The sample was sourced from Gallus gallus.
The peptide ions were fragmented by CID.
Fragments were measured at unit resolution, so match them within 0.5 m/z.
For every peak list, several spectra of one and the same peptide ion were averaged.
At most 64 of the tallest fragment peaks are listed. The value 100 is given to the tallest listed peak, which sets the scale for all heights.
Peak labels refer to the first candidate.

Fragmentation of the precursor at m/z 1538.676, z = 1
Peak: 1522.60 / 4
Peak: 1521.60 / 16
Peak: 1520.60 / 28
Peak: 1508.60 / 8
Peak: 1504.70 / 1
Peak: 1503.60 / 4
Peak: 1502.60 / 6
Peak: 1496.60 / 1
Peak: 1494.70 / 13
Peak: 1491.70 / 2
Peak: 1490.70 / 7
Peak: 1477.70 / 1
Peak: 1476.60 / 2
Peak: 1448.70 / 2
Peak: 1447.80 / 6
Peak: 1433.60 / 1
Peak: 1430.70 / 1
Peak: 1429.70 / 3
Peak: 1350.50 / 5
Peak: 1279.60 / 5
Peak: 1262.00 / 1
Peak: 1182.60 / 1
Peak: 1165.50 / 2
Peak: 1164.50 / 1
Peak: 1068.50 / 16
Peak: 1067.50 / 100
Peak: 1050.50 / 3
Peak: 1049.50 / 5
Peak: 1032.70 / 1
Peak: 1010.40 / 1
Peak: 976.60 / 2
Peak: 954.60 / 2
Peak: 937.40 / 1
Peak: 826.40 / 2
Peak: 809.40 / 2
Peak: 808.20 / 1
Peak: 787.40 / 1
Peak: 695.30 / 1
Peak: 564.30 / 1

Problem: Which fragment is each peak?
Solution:
- y9, 1067.50
- y11, 1279.60
- p-H2O, 1520.60
- y9 13C, 1068.50

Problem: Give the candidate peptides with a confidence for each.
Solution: STAPDLQMMASAC[+57.0215]R
Probability correct: 99%
Could also be: nothing close